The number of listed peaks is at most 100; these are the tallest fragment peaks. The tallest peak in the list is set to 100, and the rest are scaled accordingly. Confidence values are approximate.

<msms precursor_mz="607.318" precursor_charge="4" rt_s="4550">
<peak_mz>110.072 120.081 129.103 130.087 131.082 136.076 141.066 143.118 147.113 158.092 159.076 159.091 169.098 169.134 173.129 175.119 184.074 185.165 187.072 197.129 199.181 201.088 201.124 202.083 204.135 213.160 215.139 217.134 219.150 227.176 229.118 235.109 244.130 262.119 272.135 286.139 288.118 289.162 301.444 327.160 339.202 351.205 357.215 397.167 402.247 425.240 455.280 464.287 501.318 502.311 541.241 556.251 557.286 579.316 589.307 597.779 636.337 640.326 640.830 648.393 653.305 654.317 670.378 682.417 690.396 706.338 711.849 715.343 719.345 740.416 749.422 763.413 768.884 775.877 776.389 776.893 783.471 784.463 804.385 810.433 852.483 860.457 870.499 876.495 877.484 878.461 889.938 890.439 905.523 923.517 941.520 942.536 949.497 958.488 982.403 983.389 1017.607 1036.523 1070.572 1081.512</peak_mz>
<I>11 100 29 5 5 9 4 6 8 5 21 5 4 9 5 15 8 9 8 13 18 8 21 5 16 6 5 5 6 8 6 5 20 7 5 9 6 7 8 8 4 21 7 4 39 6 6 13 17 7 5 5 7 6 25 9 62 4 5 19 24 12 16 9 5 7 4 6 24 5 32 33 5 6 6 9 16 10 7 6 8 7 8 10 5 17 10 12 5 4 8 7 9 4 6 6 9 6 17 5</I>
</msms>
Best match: SGVLVSEFHGHSAEILDFVLNR
Probability correct: 0.90
Mods: none; Chemical formula: C109H168N30O33; Explained intensity: 31%; Backbone bonds with an ion: 10 of 21; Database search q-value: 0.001; Protein match: Angio-associated migratory cell protein (aamp, Q6NW65); Residues: 375-396; Taxon: Danio rerio
Identified fragments:
ion	m/z
y1	175.119
y2	289.162
y3	402.247
y4	501.318
y5	648.393
y6	763.413
y7	876.495
b3	244.130
b4	357.215
b14(2+)	719.345
b15(2+)	775.877
b17(2+)	889.938
y1-NH3	158.092
y2-NH3	272.135
b4-H2O	339.202
int(SAE)	288.118
immonium H	110.072
immonium F	120.081
b17(2+) 13C	890.439

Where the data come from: The sample was prepared from Danio rerio. Experimental condition: material: gastrointestinal tract. Digestion was done with trypsin. Instrument used: Q Exactive HF. Fragmentation used: HCD.